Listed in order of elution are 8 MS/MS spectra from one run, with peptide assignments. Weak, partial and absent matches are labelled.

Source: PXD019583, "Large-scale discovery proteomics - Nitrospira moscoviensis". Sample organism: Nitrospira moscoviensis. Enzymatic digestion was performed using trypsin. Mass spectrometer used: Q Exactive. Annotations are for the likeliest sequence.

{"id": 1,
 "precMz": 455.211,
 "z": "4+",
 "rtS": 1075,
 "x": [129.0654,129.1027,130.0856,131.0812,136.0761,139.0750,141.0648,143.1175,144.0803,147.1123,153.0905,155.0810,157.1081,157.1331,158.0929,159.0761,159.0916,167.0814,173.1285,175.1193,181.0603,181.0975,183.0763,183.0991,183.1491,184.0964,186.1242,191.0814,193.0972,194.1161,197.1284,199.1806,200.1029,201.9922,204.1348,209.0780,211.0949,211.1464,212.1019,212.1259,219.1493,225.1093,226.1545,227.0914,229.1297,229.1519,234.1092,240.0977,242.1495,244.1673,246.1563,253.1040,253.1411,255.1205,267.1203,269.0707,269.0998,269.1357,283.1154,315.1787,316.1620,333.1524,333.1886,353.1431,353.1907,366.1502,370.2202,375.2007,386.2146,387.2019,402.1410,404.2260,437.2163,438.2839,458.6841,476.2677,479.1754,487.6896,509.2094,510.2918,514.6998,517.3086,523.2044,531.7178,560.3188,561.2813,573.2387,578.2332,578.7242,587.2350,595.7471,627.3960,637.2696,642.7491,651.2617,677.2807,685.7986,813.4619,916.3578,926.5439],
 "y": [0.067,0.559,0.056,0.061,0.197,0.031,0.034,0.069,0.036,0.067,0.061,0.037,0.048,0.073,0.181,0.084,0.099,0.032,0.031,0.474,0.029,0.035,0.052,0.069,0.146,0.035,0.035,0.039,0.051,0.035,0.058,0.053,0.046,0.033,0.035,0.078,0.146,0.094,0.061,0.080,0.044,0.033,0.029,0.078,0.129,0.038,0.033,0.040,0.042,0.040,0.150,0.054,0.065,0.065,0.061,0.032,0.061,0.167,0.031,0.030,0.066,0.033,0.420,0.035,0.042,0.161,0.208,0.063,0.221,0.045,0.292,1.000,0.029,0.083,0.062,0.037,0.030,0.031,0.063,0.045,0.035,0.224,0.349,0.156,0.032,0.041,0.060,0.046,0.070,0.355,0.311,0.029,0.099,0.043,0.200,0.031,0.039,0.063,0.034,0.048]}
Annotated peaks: 175.1193 -> y1 +R; 246.1563 -> y2 +A; 333.1886 -> y3 +S; 404.2260 -> y4 +A; 517.3086 -> y5 +L; 200.1029 -> b2 +AQ; 402.1410 -> b7++; 916.3578 -> b8 +L; 458.6841 -> b8++; 523.2044 -> b9++ +E; 587.2350 -> b10++ +Q; 651.2617 -> b11++ +Q; 157.1081 -> y1-H2O; 158.0929 -> y1-NH3; 229.1297 -> y2-NH3; 315.1787 -> y3-H2O; 316.1620 -> y3-NH3; 386.2146 -> y4-H2O; 387.2019 -> y4-NH3; 183.0763 -> b2-NH3; 578.2332 -> b10-H2O++; 578.7242 -> b10-NH3++; 642.7491 -> b11-NH3++; 131.0812 -> AS-CO internal; 141.0648 -> AS-H2O internal; 159.0761 -> AS internal; 242.1495 -> QL internal
Assignment: AQQHANDLEQQLASAR, carrying a calcium ion in place of two protons (+37.947 Da) at an undetermined site
Assignment confidence: probable
Alternatives: nothing close

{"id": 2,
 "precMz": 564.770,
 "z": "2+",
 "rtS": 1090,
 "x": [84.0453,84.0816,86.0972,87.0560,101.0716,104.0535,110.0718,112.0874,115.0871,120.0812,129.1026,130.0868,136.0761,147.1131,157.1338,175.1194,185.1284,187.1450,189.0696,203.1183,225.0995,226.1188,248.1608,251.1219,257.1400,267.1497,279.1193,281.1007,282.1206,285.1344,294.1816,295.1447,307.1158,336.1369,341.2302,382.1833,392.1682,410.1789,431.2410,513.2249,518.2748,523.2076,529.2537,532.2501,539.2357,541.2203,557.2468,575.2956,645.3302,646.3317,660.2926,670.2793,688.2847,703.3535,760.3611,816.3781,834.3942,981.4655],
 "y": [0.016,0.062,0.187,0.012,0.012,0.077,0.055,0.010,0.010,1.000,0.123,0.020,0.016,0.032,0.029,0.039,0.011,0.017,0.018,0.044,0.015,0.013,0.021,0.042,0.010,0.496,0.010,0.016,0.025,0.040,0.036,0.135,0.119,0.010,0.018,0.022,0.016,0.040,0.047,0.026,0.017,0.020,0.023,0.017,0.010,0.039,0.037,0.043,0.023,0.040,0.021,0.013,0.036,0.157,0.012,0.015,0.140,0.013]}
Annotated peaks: 147.1131 -> y1 +K; 294.1816 -> y2 +F; 431.2410 -> y3 +H; 518.2748 -> y4 +S; 575.2956 -> y5 +G; 646.3317 -> y6 +A; 703.3535 -> y7 +G; 834.3942 -> y8 +M; 981.4655 -> y9 +F; 295.1447 -> b2 +FF; 129.1026 -> y1-H2O; 130.0868 -> y1-NH3; 816.3781 -> y8-H2O; 267.1497 -> a2; 189.0696 -> MG internal; 225.0995 -> SH internal; 251.1219 -> FM-CO internal; 257.1400 -> HF-CO internal; 279.1193 -> FM internal; 282.1206 -> GSH internal; 285.1344 -> HF internal; 336.1369 -> FMG internal; 84.0816 -> imm K-NH3; 104.0535 -> imm M; 110.0718 -> imm H; 120.0812 -> imm F
Assignment: FFMGAGSHFK
Assignment confidence: secure
Alternatives: nothing close

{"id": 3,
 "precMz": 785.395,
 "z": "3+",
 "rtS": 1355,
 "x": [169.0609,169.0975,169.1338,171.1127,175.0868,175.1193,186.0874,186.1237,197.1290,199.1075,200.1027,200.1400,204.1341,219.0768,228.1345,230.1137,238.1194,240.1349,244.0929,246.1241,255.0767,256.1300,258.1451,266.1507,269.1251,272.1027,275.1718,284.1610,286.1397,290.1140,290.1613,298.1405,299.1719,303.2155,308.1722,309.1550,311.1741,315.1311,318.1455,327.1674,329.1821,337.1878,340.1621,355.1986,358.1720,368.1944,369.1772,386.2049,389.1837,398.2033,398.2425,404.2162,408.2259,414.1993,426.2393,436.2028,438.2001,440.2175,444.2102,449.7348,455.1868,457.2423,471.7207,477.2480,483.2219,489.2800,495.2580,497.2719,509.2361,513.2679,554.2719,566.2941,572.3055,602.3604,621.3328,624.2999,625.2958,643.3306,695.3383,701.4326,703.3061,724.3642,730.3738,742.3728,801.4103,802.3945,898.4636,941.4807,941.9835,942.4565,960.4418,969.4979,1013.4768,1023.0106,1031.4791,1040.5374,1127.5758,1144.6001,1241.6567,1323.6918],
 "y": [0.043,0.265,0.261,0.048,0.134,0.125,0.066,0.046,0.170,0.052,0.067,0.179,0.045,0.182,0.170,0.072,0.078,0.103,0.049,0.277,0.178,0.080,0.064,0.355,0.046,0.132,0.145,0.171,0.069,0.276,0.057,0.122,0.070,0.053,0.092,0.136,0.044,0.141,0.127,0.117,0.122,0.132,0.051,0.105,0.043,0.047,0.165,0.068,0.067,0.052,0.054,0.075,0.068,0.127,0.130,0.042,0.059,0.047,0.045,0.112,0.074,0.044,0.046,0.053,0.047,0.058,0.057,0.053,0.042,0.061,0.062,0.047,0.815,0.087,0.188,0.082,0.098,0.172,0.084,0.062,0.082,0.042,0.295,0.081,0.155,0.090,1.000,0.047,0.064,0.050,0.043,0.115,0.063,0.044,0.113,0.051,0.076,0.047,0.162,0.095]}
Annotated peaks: 204.1341 -> y2 +GK; 275.1718 -> y3 +A; 404.2162 -> y4 +E; 572.3055 -> y6 +PA; 730.3738 -> y8 +SA; 801.4103 -> y9 +A; 898.4636 -> y10 +P; 449.7348 -> y10++; 969.4979 -> y11 +A; 1040.5374 -> y12 +A; 1127.5758 -> y13 +S; 1323.6918 -> y15 +PV; 290.1140 -> b2 +AW[+31.9898]; 389.1837 -> b3 +V; 703.3061 -> b7; 960.4418 -> b10 +VSA; 1031.4791 -> b11 +A; 186.1237 -> y2-H2O; 258.1451 -> y3-NH3; 386.2049 -> y4-H2O; 457.2423 -> y5-H2O; 272.1027 -> b2-H2O; 1013.4768 -> b11-H2O; 200.1027 -> AGA internal; 228.1345 -> GAV internal; 230.1137 -> SAA internal; 238.1194 -> PAS-H2O internal; 240.1349 -> AAP internal; 244.0929 -> DAG internal; 256.1300 -> PAS internal; 266.1507 -> PVS-H2O internal; 284.1610 -> PVS internal; 286.1397 -> VDA internal; 298.1405 -> PAE internal; 299.1719 -> AGAV internal; 311.1741 -> AAPA internal; 315.1311 -> DAGA internal; 327.1674 -> SAAP internal; 329.1821 -> AVSA internal; 355.1986 -> APVS internal; 369.1772 -> APAE internal; 495.2580 -> PASAPA internal
Assignment: AW[+31.9898]VDAGAVSAAPVSAAPASAPAEAGK
Assignment confidence: probable
Alternatives: nothing close

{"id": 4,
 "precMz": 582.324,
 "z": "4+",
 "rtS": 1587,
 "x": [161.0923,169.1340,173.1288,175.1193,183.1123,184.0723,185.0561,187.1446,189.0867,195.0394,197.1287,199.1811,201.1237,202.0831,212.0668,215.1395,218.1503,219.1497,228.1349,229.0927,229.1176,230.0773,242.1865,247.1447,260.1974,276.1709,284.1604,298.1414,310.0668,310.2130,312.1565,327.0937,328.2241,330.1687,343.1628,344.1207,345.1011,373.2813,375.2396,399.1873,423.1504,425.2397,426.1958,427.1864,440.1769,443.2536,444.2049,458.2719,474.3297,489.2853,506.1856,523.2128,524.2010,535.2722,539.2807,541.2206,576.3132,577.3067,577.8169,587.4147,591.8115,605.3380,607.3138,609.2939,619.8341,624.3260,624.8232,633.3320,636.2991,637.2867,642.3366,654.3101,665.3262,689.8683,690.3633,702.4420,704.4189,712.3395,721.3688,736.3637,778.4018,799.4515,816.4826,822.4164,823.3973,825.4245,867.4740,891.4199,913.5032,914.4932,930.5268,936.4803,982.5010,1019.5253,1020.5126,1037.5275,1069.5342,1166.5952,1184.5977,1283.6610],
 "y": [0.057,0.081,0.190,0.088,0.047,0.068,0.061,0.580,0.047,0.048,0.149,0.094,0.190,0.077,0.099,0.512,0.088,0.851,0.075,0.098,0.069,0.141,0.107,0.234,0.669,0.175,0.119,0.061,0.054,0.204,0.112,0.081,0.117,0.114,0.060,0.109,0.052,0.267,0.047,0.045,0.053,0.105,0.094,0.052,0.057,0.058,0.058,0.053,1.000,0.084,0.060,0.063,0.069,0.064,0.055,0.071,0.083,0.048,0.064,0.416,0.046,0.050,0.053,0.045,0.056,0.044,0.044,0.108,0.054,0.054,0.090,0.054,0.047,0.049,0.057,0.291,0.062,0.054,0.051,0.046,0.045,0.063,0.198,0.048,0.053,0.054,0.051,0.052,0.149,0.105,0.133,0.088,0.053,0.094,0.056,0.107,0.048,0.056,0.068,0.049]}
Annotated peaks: 260.1974 -> y2 +LK; 373.2813 -> y3 +L; 187.1446 -> y3++; 474.3297 -> y4 +T; 587.4147 -> y5 +I; 702.4420 -> y6 +D; 816.4826 -> y7 +N; 930.5268 -> y8 +N; 247.1447 -> b2 +VF; 375.2396 -> b3 +K; 489.2853 -> b4 +N; 576.3132 -> b5 +S; 867.4740 -> b7 +KY; 982.5010 -> b8 +N[+0.9840]; 1069.5342 -> b9 +S; 535.2722 -> b9++; 591.8115 -> b10++ +L; 1283.6610 -> b11 +T; 642.3366 -> b11++; 242.1865 -> y2-H2O; 799.4515 -> y7-NH3; 913.5032 -> y8-NH3; 425.2397 -> b7-H2O++; 633.3320 -> b11-H2O++; 689.8683 -> b12-H2O++; 690.3633 -> b12-NH3++; 219.1497 -> a2; 577.8169 -> precursor-H2O++++; 173.1288 -> SL-CO internal; 183.1123 -> SL-H2O internal; 184.0723 -> NS-H2O internal; 197.1287 -> LT-H2O internal; 201.1237 -> SL internal; 202.0831 -> NS internal; 215.1395 -> LT internal; 228.1349 -> IN internal; 229.0927 -> NN internal; 229.1176 -> DI internal; 230.0773 -> ND internal; 276.1709 -> FK internal; 310.2130 -> LTI-H2O internal; 312.1565 -> DIT-H2O internal; 328.2241 -> LTI internal; 330.1687 -> DIT internal; 343.1628 -> NDI internal; 344.1207 -> NND internal; 443.2536 -> DITL internal; 458.2719 -> KNSK internal
Assignment: VFKNSKYN[+0.9840]SLTINNDITLLK
Assignment confidence: probable
Alternatives: nothing close

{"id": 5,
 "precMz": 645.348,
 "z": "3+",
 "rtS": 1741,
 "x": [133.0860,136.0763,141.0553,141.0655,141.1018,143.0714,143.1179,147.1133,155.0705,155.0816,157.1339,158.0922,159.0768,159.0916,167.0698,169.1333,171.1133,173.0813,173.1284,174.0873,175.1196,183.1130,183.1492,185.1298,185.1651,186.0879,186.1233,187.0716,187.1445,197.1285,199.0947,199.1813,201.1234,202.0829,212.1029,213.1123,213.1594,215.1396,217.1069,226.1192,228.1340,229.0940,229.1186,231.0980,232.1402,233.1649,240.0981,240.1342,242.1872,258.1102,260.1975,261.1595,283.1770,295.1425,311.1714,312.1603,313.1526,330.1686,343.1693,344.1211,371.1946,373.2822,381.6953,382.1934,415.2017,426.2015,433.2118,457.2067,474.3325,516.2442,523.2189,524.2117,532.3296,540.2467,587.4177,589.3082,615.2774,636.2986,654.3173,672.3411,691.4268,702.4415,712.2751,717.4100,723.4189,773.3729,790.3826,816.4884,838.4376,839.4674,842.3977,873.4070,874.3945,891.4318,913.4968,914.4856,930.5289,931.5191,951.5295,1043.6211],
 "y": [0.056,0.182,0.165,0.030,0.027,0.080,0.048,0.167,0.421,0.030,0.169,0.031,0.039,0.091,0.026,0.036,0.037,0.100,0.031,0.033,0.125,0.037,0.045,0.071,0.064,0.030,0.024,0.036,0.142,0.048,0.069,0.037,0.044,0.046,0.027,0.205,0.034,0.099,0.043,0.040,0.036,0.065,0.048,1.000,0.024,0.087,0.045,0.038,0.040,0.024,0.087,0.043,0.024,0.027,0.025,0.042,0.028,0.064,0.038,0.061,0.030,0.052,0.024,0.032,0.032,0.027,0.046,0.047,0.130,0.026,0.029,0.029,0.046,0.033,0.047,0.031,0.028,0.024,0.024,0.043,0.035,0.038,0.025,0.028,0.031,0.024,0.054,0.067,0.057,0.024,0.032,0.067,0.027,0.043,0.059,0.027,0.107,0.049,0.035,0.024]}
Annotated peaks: 147.1133 -> y1 +K; 260.1975 -> y2 +L; 373.2822 -> y3 +L; 187.1445 -> y3++; 474.3325 -> y4 +T; 587.4177 -> y5 +I; 702.4415 -> y6 +D; 816.4884 -> y7 +N; 930.5289 -> y8 +N; 1043.6211 -> y9 +I; 202.0829 -> b2 +NS; 790.3826 -> b7; 891.4318 -> b8 +T; 242.1872 -> y2-H2O; 913.4968 -> y8-NH3; 313.1526 -> b3-NH3; 873.4070 -> b8-H2O; 874.3945 -> b8-NH3; 174.0873 -> a2; 330.1686 -> DIT internal; 344.1211 -> NND internal; 457.2067 -> INND internal; 136.0763 -> imm Y
Assignment: NSKYN[-17.0265]SLTINNDITLLK
Assignment confidence: outside chance
Alternatives: N[-17.0265]SKYNSLTINNDITLLK (outside chance)

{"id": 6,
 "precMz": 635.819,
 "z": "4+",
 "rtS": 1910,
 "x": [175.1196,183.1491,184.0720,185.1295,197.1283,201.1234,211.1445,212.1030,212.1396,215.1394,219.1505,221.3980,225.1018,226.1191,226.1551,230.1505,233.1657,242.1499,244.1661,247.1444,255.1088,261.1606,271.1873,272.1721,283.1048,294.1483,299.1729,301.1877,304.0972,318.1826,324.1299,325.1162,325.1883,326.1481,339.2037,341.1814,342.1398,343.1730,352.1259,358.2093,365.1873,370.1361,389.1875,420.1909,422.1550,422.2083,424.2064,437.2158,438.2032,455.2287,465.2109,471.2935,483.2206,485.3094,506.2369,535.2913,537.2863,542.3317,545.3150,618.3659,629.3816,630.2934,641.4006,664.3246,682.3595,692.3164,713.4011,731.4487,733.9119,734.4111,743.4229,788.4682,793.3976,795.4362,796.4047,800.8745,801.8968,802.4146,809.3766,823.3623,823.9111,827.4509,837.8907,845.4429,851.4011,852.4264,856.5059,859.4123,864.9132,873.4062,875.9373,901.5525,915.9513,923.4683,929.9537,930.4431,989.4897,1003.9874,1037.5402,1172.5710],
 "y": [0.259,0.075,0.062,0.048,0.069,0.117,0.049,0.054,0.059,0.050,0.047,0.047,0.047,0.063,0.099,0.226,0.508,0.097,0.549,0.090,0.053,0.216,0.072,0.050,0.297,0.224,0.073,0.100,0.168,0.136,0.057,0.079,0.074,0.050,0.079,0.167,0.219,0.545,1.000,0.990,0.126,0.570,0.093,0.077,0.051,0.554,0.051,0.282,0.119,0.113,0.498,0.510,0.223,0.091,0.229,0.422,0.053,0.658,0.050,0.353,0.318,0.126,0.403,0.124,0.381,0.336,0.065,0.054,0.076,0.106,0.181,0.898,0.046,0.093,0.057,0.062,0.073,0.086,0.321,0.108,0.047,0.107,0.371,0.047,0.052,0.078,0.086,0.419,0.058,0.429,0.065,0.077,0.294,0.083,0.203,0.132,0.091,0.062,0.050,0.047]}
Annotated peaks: 294.1483 -> y2 +M[+15.9949]K; 365.1873 -> y3 +A; 422.2083 -> y4 +G; 535.2913 -> y5 +L; 682.3595 -> y6 +F; 795.4362 -> y7 +L; 343.1730 -> b3 +RAD; 506.2369 -> b4 +Y; 692.3164 -> b5 +W; 823.3623 -> b6 +M; 809.3766 -> b13++; 837.8907 -> b14++ +G; 873.4062 -> b15++ +A; 929.9537 -> b16++ +L; 230.1505 -> y2-CH4SO; 301.1877 -> y3-CH4SO; 358.2093 -> y4-CH4SO; 471.2935 -> y5-CH4SO; 618.3659 -> y6-CH4SO; 731.4487 -> y7-CH4SO; 802.4146 -> y15-NH3++; 326.1481 -> b3-NH3; 1172.5710 -> b9-NH3; 800.8745 -> b13-NH3++; 664.3246 -> a5; 242.1499 -> GAL internal; 318.1826 -> FLG internal; 389.1875 -> LGAM[+15.9949] internal
Assignment: RADYWMPLRPESDGALFLGAM[+15.9949]K
Assignment confidence: secure
Alternatives: nothing close

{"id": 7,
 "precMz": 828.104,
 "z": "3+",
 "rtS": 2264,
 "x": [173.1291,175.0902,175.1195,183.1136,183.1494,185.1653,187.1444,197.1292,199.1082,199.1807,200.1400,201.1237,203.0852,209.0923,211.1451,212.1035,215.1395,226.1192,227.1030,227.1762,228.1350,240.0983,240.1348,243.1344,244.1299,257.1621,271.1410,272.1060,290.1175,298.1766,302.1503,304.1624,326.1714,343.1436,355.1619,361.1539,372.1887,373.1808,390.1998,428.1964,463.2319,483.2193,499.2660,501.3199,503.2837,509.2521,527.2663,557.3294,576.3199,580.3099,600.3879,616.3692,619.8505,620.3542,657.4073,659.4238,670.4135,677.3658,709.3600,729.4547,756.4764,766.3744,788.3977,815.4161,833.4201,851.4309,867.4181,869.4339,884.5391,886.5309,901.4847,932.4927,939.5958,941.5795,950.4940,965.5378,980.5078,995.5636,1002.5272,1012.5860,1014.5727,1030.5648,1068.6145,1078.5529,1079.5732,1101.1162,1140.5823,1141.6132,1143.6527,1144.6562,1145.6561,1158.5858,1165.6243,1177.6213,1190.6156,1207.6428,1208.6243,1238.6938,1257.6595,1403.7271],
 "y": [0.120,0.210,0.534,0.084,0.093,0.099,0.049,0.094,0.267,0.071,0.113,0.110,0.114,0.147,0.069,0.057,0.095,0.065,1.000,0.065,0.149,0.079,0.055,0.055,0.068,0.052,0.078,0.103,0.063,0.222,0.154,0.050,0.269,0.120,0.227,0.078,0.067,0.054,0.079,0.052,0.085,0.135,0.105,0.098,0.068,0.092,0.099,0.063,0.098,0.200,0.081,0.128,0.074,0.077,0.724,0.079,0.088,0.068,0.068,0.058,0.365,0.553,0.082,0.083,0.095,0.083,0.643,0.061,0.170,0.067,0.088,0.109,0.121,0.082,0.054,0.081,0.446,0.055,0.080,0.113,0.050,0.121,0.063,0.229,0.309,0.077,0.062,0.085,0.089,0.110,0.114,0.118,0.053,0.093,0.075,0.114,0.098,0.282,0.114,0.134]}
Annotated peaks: 175.1195 -> y1 +R; 304.1624 -> y2 +E; 580.3099 -> y4 +YI; 709.3600 -> y5 +E; 766.3744 -> y6 +G; 867.4181 -> y7 +T; 980.5078 -> y8 +I; 1079.5732 -> y9 +V; 1207.6428 -> y10 +Q; 227.1030 -> b2 +[+27.9949]-TP; 326.1714 -> b3 +V; 788.3977 -> b7; 901.4847 -> b8 +L; 1002.5272 -> b9 +T; 1403.7271 -> b13; 1190.6156 -> y10-NH3; 209.0923 -> b2-H2O; 1158.5858 -> b11-H2O; 1257.6595 -> b12-H2O; 199.1082 -> a2; 298.1766 -> a3; 463.2319 -> PVEH internal; 576.3199 -> PVEHL internal; 677.3658 -> PVEHLT internal
Assignment: [+27.9949]-TPVPVEHLTSSVQVITGEYIER
Assignment confidence: probable
Alternatives: nothing close

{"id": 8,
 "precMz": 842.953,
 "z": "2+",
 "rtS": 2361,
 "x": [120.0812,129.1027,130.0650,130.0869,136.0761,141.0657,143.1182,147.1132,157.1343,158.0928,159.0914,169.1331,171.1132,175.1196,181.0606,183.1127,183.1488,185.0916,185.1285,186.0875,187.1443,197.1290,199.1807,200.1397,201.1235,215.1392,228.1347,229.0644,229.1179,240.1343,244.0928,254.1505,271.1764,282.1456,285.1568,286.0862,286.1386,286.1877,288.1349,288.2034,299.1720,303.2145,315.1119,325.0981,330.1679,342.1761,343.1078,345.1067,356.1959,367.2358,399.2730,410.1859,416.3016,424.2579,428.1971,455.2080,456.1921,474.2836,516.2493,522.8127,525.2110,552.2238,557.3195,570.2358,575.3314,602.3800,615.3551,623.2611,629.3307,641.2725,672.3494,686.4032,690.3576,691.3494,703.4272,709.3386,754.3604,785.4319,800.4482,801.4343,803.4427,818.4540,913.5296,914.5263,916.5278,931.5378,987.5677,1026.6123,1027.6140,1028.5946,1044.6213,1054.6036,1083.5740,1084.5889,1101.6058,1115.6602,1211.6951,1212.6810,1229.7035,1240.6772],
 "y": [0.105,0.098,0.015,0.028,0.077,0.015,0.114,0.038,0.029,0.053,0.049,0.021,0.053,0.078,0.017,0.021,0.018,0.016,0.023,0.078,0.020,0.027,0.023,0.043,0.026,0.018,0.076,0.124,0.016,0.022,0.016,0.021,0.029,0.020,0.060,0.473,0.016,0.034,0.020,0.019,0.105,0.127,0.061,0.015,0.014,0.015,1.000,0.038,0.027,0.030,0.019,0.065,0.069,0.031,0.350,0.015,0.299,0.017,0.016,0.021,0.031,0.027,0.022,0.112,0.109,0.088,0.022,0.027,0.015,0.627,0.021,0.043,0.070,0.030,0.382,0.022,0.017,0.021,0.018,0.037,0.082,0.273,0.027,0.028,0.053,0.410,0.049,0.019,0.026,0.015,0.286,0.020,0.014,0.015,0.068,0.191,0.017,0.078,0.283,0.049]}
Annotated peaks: 147.1132 -> y1 +K; 303.2145 -> y2 +R; 416.3016 -> y3 +I; 602.3800 -> y4 +W; 703.4272 -> y5 +T; 818.4540 -> y6 +D; 931.5378 -> y7 +L; 1044.6213 -> y8 +L; 522.8127 -> y8++; 1115.6602 -> y9 +A; 1229.7035 -> y10 +N; 615.3551 -> y10++; 229.0644 -> b2 +MN[-17.0265]; 286.0862 -> b3 +G; 343.1078 -> b4 +G; 456.1921 -> b5 +I; 570.2358 -> b6 +N; 641.2725 -> b7 +A; 754.3604 -> b8 +L; 129.1027 -> y1-H2O; 130.0869 -> y1-NH3; 286.1877 -> y2-NH3; 399.2730 -> y3-NH3; 686.4032 -> y5-NH3; 800.4482 -> y6-H2O; 801.4343 -> y6-NH3; 913.5296 -> y7-H2O; 1026.6123 -> y8-H2O; 1211.6951 -> y10-H2O; 1212.6810 -> y10-NH3; 325.0981 -> b4-H2O; 552.2238 -> b6-H2O; 623.2611 -> b7-H2O; 315.1119 -> a4; 428.1971 -> a5; 143.1182 -> GI-CO internal; 157.1343 -> AL-CO internal; 158.0928 -> NA-CO internal; 171.1132 -> GI internal; 185.1285 -> AL internal; 186.0875 -> NA internal; 200.1397 -> IN-CO internal; 201.1235 -> LD-CO internal; 228.1347 -> IN internal; 229.1179 -> LD internal; 285.1568 -> GIN internal; 288.1349 -> TW internal; 299.1720 -> INA internal; 330.1679 -> LDT internal; 342.1761 -> GGIN internal; 356.1959 -> GINA internal; 516.2493 -> LDTW internal; 557.3195 -> TWIR internal; 159.0914 -> imm W; 914.5263 -> y7-H2O iso1
Assignment: MN[-17.0265]GGINALLDTWIRK
Assignment confidence: favoured
Alternatives: nothing close